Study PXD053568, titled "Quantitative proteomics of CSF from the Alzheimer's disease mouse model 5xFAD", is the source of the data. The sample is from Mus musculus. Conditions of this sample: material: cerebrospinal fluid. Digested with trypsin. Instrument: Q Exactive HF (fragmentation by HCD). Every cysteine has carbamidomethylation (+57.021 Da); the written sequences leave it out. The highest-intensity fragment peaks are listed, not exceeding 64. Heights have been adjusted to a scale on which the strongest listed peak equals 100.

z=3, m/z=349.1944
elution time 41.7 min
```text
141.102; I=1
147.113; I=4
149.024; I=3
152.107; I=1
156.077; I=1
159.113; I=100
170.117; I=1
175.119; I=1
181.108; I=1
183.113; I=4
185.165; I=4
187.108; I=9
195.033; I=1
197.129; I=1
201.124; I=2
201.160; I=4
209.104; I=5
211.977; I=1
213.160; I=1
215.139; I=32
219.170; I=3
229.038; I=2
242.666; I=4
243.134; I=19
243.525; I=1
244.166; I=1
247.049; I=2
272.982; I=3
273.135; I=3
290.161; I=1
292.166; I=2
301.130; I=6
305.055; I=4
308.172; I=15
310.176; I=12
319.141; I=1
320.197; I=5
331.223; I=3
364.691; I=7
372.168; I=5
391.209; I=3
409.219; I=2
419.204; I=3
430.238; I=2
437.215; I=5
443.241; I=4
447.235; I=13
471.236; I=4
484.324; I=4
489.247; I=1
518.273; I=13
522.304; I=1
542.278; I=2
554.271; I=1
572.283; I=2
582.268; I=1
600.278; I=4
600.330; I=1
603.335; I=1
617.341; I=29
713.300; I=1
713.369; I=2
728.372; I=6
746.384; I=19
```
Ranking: {"SVLEVAHYK": 0.99}
Share of listed intensity explained: 78% | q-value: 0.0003 | Source protein: Complement component C8 beta chain (C8b, Q8BH35) | Position in protein: 296-304 | Protein's organism: Mus musculus | Precursor neutral mass: 1044.561 Da
Ions assigned:
  147.113 y1
  310.176 y2
  447.235 y3
  518.273 y4
  617.341 y5
  746.384 y6
  430.238 y7²⁺
  187.108 b2
  292.166 y2-H2O
  728.372 y6-H2O
  364.691 y6-H2O²⁺
  159.113 a2
  181.108 int AH-CO
  185.165 int VL-CO
  209.104 int AH
  213.160 int VL
  215.139 int LE-CO
  243.134 int LE
  273.135 int HY-CO
  301.130 int HY
  308.172 int VAH
  372.168 int AHY
  437.215 int EVAH
  471.236 int VAHY